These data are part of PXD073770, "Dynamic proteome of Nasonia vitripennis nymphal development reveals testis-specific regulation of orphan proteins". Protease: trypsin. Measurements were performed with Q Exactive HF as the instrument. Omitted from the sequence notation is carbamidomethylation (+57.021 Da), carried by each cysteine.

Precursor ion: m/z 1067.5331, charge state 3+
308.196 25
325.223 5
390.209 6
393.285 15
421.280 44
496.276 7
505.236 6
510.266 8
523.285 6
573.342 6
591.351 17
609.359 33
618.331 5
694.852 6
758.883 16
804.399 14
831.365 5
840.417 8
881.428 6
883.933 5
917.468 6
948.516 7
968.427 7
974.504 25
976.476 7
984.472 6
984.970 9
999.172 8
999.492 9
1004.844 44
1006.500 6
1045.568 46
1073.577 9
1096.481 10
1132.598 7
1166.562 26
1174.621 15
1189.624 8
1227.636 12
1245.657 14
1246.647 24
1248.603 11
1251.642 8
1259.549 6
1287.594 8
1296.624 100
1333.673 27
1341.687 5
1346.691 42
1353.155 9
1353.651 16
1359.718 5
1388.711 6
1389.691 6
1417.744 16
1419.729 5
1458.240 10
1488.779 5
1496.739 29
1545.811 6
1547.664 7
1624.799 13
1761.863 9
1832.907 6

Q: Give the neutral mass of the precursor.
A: Neutral mass = 3 × (m/z − 1.00728) = 3199.577 Da.

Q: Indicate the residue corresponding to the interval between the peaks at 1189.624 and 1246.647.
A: Subtraction gives 57.023, which matches the residue mass of glycine (G) (57.021).

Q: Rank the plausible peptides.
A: TSPPLIPYPSWEAHQYSGGSPPEIVSTFR
ID confidence: 0.99

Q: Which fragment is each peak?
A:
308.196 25 internal-PPL
325.223 5 unknown
390.209 6 unknown
393.285 15 unknown
421.280 44 internal-PPLI
496.276 7 b5
505.236 6 unknown
510.266 8 y4
523.285 6 y9^2+
573.342 6 unknown
591.351 17 b6-H2O
609.359 33 b6
618.331 5 unknown
694.852 6 unknown
758.883 16 unknown
804.399 14 y15-NH3^2+
831.365 5 unknown
840.417 8 unknown
881.428 6 y16^2+
883.933 5 unknown
917.468 6 unknown
948.516 7 y8
968.427 7 unknown
974.504 25 unknown
976.476 7 unknown
984.472 6 unknown
984.970 9 unknown
999.172 8 unknown
999.492 9 unknown
1004.844 44 unknown
1006.500 6 b18^2+
1045.568 46 y9
1073.577 9 unknown
1096.481 10 unknown
1132.598 7 y10
1166.562 26 y21^2+
1174.621 15 unknown
1189.624 8 y11
1227.636 12 unknown
1245.657 14 unknown
1246.647 24 y12
1248.603 11 unknown
1251.642 8 unknown
1259.549 6 unknown
1287.594 8 unknown
1296.624 100 b24^2+
1333.673 27 y13
1341.687 5 unknown
1346.691 42 unknown
1353.155 9 y24^2+
1353.651 16 y24^2+ iso1
1359.718 5 unknown
1388.711 6 unknown
1389.691 6 b26^2+
1417.744 16 unknown
1419.729 5 unknown
1458.240 10 y26^2+
1488.779 5 unknown
1496.739 29 y14
1545.811 6 unknown
1547.664 7 unknown
1624.799 13 y15
1761.863 9 y16
1832.907 6 y17

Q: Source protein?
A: Bee-milk protein (100120303, A0A7M6UD16), residues 88 to 116.

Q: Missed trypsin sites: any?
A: There are none.